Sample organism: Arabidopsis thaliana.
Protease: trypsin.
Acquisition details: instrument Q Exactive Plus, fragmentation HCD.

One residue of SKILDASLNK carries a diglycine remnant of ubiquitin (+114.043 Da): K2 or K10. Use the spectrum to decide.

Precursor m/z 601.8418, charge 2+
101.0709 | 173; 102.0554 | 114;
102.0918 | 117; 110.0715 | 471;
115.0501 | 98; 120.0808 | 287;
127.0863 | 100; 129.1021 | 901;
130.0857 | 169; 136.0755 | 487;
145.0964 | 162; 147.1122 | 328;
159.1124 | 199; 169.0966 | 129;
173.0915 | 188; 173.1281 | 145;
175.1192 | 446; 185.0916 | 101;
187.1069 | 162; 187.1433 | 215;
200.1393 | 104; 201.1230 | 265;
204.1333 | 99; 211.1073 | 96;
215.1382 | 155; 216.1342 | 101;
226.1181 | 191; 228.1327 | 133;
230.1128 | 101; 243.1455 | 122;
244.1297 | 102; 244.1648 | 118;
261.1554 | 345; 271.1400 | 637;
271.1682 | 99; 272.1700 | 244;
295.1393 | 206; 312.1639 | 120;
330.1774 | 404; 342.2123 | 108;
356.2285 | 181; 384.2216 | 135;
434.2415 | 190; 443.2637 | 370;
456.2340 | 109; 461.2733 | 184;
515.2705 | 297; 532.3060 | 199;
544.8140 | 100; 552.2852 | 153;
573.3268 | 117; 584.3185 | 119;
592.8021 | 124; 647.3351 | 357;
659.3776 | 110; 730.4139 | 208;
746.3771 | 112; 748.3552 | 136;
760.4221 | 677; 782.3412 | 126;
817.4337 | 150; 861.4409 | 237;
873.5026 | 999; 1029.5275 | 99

What is seen for b2 at 330.1774, y7 at 760.4221 and y8 at 873.5026 fits K2 and does not fit K10. The modification resides on K2; written in full, SK[GG]ILDASLNK.

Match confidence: confident
Assignments: 873.5026: y8, 129.1021: y1-18, 760.4221: y7, 330.1774: b2, 443.2637: b3, 647.3351: y6, 261.1554: y2, 147.1122: y1, 532.3060: y5, 461.2733: y4, 356.2285: y3-18, 130.0857: y1-17, 243.1455: y2-18, 312.1639: b2-18, 244.1297: y2-17